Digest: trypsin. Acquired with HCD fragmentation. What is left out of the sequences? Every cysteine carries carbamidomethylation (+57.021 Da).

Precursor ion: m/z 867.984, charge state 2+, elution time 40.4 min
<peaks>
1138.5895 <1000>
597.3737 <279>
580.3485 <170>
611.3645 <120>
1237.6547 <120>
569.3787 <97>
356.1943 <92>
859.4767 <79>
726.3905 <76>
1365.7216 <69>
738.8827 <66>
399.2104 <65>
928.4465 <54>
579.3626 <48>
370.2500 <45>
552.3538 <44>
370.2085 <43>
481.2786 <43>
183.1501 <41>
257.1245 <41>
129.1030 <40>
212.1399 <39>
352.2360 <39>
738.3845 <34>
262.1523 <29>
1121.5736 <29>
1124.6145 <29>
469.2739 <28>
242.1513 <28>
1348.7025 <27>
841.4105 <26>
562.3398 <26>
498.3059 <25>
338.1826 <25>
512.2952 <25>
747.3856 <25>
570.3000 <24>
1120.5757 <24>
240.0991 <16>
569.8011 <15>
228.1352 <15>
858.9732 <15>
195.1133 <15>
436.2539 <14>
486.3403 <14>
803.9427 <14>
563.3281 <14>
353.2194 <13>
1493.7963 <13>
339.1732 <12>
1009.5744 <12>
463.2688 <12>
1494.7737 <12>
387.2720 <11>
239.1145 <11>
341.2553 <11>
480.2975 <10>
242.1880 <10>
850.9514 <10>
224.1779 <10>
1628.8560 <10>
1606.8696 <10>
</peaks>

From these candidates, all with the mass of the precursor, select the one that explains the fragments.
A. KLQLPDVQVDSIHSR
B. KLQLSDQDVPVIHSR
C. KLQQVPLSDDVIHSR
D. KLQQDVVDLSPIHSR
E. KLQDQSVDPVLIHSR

Candidate C. b and y ions with a match: 10 for A, 12 for B, 21 for C, 12 for D and 10 for E.

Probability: 99%
Peak identities: 224.18 is b2-H2O; 228.14 is internal QV; 242.15 is internal LQ; 242.19 is b2; 257.12 is internal QQ; 262.15 is y2; 338.18 is internal IHS; 352.24 is b3-H2O; 353.22 is b3-NH3; 356.19 is internal QQV; 370.21 is internal LQQ; 370.25 is b3; 399.21 is y3; 480.30 is b4-H2O; 481.28 is b4-NH3; 498.31 is b4; 512.30 is y4; 569.38 is a5; 569.80 is y10++; 579.36 is b5-H2O; 580.35 is b5-NH3; 597.37 is b5; 611.36 is y5; 726.39 is y6; 738.38 is y13-H2O++; 738.88 is y13-NH3++; 747.39 is y13++; 803.94 is y14++; 841.41 is y7; 858.97 is precursor-H2O++; 859.48 is precursor-NH3++; 928.45 is y8; 1009.57 is b9; 1120.58 is y10-H2O; 1121.57 is y10-NH3; 1124.61 is b10; 1138.59 is y10; 1237.65 is y11; 1348.70 is y12-NH3; 1365.72 is y12; 1493.80 is y13; 1606.87 is y14